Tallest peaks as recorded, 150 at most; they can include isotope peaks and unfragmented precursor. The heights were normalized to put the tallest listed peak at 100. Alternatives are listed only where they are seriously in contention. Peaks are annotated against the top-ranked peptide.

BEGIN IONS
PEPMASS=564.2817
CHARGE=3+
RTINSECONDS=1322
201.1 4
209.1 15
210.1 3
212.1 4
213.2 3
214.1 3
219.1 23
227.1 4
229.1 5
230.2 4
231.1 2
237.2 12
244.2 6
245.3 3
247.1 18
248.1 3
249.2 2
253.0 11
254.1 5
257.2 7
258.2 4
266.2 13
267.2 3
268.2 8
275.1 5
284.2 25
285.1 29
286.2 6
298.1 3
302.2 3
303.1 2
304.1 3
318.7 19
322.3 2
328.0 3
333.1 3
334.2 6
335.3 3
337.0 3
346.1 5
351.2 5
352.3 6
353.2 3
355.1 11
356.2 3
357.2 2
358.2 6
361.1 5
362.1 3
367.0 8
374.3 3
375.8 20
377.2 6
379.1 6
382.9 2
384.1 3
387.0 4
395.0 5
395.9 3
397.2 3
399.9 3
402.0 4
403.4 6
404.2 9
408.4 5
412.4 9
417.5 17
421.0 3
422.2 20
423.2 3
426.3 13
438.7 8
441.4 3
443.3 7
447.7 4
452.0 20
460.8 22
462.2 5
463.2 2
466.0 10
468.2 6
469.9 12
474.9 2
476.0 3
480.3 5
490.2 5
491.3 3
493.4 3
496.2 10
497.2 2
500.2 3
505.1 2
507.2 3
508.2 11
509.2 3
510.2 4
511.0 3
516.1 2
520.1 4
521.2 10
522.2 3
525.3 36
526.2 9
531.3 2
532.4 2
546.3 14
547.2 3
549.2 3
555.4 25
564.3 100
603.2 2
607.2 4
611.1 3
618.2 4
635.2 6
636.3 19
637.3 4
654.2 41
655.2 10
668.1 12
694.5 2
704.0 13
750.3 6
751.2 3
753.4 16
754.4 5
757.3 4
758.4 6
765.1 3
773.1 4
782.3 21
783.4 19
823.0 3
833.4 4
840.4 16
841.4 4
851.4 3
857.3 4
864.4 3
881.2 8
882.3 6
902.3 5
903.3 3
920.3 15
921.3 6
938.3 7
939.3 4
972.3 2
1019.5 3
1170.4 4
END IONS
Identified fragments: 654.2 -> y6; 525.3 -> y5; 285.1 -> b2; 284.2 -> y2; 460.8 -> b8-H2O(2+); 375.8 -> b6(2+); 422.2 -> b3; 753.4 -> y7; 840.4 -> y8; 426.3 -> b7(2+); 266.2 -> y2-H2O; 704.0 -> y13(2+); 355.1 -> y3; 508.2 -> y5-NH3; 655.2 -> y6 iso1; 521.2 -> b4; 526.2 -> y5 iso1; 377.2 -> y7(2+); 468.2 -> y4; 750.3 -> b6; 754.4 -> y7 iso1; 841.4 -> y8 iso1; 618.2 -> b5-NH3; 773.1 -> b14(2+); 507.2 -> y5-H2O; 356.2 -> y3 iso1; 421.0 -> y8(2+); 522.2 -> b4 iso1; 423.2 -> b3 iso1; 509.2 -> y5-NH3 iso1; 751.2 -> b6 iso1; 851.4 -> b7; 1019.5 -> b9-H2O
Interpretation: FHHVNDTSVEGLAHK (prob. 99%)
Mods: none | Chemical formula: C74H111N23O23 | Share of listed intensity explained: 32% | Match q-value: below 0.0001 | Protein: Carbamoyl phosphate synthase arginine-specific small chain (carA, P36838) | Protein positions: 298-312 | Observed mass: 1689.823 Da | Residues the ladder does not order: F1-H2, N5-D6

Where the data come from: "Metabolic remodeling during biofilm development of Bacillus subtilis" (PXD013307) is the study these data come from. The sample is from Bacillus subtilis subsp. subtilis NCIB 3610 = ATCC 6051 = DSM 10. The sample: strain: NCIB 3610; material: pellicle biofilm cells; time: 32 h. The protease used was trypsin. Frag. method: HCD. MS2 resolution: low (0.5 m/z tolerance).